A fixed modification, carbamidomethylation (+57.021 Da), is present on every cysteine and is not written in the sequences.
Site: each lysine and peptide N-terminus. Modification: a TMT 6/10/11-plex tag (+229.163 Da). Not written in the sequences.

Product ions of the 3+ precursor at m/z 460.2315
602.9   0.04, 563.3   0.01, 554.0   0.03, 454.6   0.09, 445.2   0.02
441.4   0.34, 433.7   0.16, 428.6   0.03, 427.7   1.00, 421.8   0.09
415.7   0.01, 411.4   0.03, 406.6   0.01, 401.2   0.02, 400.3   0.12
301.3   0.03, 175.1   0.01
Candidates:
- GTGRPNS[+79.9663]PQR: probable, 90%
Formula: C50[13C]4H93N19[15N]O20P; Calculated monoisotopic mass: 1377.6717 Da; Precursor error: +0.7 ppm; Explained intensity: 83%; Protein's organism: Mus musculus; Neutral mass: 1377.673 Da
What each peak is:
mz,ion
175.1,y1+
301.3,b4++
400.3,y3+
401.2,y3+ M+1
427.7,precursor-H3PO4+++
441.4,b7-H3PO4++
454.6,precursor-H2O+++
554.0,b9-H3PO4++
602.9,b9++

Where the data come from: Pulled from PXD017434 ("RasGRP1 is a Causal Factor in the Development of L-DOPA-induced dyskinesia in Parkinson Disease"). The sample derives from Mus musculus. The study asks how striatal RasGRP1 contributes to L-DOPA-induced dyskinesia in a 6-hydroxydopamine lesioned mouse model of Parkinson disease. Striatum from wild type and RasGRP1 knockout mice treated with L-DOPA was analysed by TMT-labelled phosphoproteomics, with both genotypes multiplexed in each plex. Recorded for this sample: material: striatum; treatment: L-DOPA; extract: phosphopeptide enrichment (Fe-NTA). The peptides result from digestion with trypsin. Tandem mass spectra were obtained on Orbitrap Fusion by means of CID fragmentation. Fragments were measured at unit resolution, so match them within 0.5 m/z.